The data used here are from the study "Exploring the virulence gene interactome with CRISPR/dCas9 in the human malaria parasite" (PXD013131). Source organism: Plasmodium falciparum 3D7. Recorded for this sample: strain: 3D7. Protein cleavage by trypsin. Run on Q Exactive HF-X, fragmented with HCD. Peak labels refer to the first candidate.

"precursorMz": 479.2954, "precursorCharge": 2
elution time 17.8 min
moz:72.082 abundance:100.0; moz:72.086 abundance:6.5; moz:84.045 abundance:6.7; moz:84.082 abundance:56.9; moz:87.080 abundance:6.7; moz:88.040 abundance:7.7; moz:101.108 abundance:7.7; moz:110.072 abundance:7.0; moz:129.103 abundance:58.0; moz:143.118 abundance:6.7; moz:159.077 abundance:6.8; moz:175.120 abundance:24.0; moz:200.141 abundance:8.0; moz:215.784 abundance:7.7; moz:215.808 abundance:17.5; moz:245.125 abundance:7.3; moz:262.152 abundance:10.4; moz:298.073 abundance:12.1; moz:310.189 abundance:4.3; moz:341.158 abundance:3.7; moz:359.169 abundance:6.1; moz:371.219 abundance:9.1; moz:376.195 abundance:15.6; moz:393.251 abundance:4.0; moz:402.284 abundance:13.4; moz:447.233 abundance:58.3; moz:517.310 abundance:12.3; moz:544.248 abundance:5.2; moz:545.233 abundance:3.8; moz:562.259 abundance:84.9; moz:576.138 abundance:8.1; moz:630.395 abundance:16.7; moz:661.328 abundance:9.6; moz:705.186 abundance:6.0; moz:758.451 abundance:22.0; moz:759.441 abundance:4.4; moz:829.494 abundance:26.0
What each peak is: y1 +R 175.12 | y3 +KV 402.28 | y4 +D 517.31 | y5 +L 630.40 | y6 +Q 758.45 | y7 +A 829.49 | b2 +KA 200.14 | y6-NH3^2+ 371.22 | b3-H2O 310.19 | a1 101.11 | imm V 72.08 | imm Q-NH3 84.05 | imm K-NH3 84.08 | imm D 88.04
Plausible peptides:
1. KAQLDKVR (0.99)
Modifications: none; Error: -0.5 ppm; Intensity explained: 47%; Protein match: High mobility group protein B2 (PF3D7_0817900, Q8IB14); Precursor neutral mass: 956.576 Da; Order not fixed by the main ion series: K6-V7